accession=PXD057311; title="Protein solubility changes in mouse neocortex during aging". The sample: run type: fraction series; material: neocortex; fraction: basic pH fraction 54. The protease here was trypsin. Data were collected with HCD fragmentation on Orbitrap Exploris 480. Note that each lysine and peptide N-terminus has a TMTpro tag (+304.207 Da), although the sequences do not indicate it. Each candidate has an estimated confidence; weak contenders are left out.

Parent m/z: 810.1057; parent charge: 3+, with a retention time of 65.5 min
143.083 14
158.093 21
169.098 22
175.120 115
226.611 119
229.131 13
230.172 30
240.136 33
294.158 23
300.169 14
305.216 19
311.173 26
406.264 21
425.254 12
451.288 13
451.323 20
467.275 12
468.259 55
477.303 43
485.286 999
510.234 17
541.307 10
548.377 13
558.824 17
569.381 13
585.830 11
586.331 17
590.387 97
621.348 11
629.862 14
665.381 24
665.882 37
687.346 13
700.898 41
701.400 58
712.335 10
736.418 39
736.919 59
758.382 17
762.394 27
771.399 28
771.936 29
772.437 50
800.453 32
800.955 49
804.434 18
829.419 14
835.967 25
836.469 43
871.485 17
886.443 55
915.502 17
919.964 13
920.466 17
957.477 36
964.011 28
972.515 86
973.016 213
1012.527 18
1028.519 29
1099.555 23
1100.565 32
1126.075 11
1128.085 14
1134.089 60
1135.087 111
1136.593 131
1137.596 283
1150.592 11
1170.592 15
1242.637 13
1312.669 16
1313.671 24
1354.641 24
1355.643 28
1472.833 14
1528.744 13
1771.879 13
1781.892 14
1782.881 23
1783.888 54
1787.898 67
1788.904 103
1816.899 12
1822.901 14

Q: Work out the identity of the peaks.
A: 175.120 is y1 | 485.286 is y5 | 687.346 is y7 | 758.382 is y8 | 829.419 is y9 | 886.443 is y10 | 957.477 is y11 | 1028.519 is y12 | 1099.555 is y13 | 1170.592 is y14 | 1312.669 is y16 | 1528.744 is y18 | 919.964 is y21(2+) | 406.264 is b1 | 477.303 is b2 | 590.387 is b3 | 558.824 is b8(2+) | 629.862 is b10(2+) | 665.381 is b11(2+) | 700.898 is b12(2+) | 736.418 is b13(2+) | 771.936 is b14(2+) | 800.453 is b15(2+) | 835.967 is b16(2+) | 871.485 is b17(2+) | 972.515 is b19(2+) | 158.093 is y1-NH3 | 229.131 is y2-NH3 | 300.169 is y3-NH3 | 468.259 is y5-NH3 | 585.830 is b9-NH3(2+) | 621.348 is b10-NH3(2+) | 964.011 is b19-NH3(2+) | 1012.527 is b20-NH3(2+) | 804.434 is p-NH3(3+) | 143.083 is int. AA | 169.098 is int. PA | 240.136 is int. PAA | 311.173 is int. PAAA | 305.216 is tag ion | 665.882 is b11(2+) isotope | 701.400 is b12(2+) isotope | 736.919 is b13(2+) isotope | 772.437 is b14(2+) isotope | 800.955 is b15(2+) isotope | 836.469 is b16(2+) isotope | 920.466 is y21(2+) isotope | 1313.671 is y16 isotope

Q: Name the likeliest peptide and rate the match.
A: TALPGRSEAAAAAAGAASDPAAAR
Assignment confidence: 0.99
Could also be: nothing close